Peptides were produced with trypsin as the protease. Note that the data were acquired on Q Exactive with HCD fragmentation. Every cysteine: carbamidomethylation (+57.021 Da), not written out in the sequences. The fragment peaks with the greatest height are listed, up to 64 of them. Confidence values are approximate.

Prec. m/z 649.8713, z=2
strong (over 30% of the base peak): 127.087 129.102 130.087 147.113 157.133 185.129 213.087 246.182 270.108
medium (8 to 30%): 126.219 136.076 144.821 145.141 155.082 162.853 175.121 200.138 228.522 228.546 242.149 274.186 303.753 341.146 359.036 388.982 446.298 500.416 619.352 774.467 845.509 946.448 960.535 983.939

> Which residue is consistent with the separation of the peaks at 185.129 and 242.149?
The residue matching the gap of 57.020 is glycine (G), residue mass 57.021.

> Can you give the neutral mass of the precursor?
A neutral mass of 1297.728 Da follows from (m/z − 1.00728) × 2.

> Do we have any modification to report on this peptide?
Nope.

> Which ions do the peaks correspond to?
127.087 is internal GP-CO | 129.102 is y1-H2O | 130.087 is y1-NH3 | 147.113 is y1 | 155.082 is internal GP | 157.133 is a2 | 185.129 is b2 | 213.087 is internal PD | 242.149 is b3 | 246.182 is y2 | 270.108 is internal GPD | 341.146 is internal GPDA | 446.298 is y4 | 774.467 is y7 | 845.509 is y8 | 960.535 is y9

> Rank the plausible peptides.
{"ALGPDATNLSLVK": "99%"}

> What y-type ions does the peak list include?
y1, y2, y4, y7, y8 and y9.